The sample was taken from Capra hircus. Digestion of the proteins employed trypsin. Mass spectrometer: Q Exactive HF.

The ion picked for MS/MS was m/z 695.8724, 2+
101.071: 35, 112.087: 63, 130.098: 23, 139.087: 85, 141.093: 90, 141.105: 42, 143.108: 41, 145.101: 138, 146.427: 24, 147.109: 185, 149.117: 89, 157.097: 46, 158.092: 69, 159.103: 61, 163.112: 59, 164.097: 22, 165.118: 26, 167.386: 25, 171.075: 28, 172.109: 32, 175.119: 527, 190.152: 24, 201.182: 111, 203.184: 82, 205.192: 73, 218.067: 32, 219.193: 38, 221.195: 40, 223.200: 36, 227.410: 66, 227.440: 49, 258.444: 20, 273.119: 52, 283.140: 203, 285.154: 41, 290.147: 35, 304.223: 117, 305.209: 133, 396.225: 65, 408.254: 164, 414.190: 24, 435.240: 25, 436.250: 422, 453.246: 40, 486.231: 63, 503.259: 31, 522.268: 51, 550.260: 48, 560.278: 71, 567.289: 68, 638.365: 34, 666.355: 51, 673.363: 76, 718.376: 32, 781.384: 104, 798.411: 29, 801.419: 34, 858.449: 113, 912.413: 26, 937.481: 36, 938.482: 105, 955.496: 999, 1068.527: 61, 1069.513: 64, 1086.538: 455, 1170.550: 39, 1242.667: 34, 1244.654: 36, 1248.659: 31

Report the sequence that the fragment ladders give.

From precursor m/z 695.8724 and charge 2+, the neutral mass comes to 1389.730 Da.

The y-ion series, read from the C-terminus, with a start of 19.018 (water plus a proton):
y1 175.119: +156.101 = R
y2 290.147: +115.028 = D
y4 503.259: +213.112 = perhaps G + R, or N + V (order unknown)
y5 560.278: +57.019 = G
y6 673.363: +113.085 = L/I
y7 801.419: +128.056 = Q
y8 858.449: +57.030 = G
y9 955.496: +97.047 = P
Last y -> MH+ (whole peptide): 435.24 = M with the terminal +304.21

b-ion series, N-terminus onward, starting at 1.007 (a proton):
b1 436.250: +435.243 = M with the terminal +304.21
b? 718.376: +282.126 = unidentified residues

From these steps alone: [iTRAQ8plex]-MPGQLG<gap 213.112>DR. Read L as L or I.

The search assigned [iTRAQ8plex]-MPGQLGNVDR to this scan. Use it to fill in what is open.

213.112: NV, 213.111 by calculation
The peptide's calculated mass is 1389.734 Da.

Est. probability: 0.99
Peak identities: 101.071 [immonium Q], 112.087 [immonium R-NH3], 158.092 [y1-NH3], 175.119 [y1], 273.119 [y2-NH3], 283.140 [internal PGQ], 285.154 [internal LGN], 290.147 [y2], 396.225 [internal PGQL], 408.254 [a1], 436.250 [b1], 453.246 [internal PGQLG], 486.231 [y4-NH3], 503.259 [y4], 560.278 [y5], 567.289 [internal PGQLGN], 673.363 [y6], 718.376 [b4], 801.419 [y7], 858.449 [y8], 937.481 [y9-H2O], 938.482 [y9-NH3], 955.496 [y9]